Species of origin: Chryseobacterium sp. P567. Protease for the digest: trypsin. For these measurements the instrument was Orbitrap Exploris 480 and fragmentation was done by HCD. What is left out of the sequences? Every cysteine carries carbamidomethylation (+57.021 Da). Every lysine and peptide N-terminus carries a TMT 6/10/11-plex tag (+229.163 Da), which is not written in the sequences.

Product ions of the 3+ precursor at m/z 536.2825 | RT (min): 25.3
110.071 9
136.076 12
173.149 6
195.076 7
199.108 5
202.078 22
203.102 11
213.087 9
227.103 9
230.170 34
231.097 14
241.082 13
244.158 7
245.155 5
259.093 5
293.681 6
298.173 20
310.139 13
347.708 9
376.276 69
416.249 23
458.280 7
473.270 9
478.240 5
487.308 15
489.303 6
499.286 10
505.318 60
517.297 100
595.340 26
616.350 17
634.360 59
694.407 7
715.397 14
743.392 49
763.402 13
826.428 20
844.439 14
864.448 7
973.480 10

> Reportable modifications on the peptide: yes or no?
No modification to report.

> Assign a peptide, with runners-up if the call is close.
WTPETEEEK
Match probability: 0.99

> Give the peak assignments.
199.108,internal-TP
203.102,internal-ET-CO
213.087,internal-ET-H2O
227.103,internal-PE
230.170,cleaved tag
231.097,internal-ET
241.082,internal-EE-H2O
244.158,y2-H2O²⁺
259.093,internal-EE
376.276,y1
416.249,b1
487.308,y2-H2O
489.303,a2
499.286,b2-H2O
505.318,y2
517.297,b2
616.350,y3-H2O
634.360,y3
715.397,a4
743.392,b4
763.402,y4
826.428,b5-H2O
844.439,b5
864.448,y5
973.480,b6

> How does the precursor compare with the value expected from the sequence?
The m/z calculates to 536.2837, so the error is -2.2 ppm.

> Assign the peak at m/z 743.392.
At m/z 743.392 the ion is b4, which denotes the first 4 residues (WTPE), charge 1+.

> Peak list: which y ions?
y1, y2, y3, y4 and y5.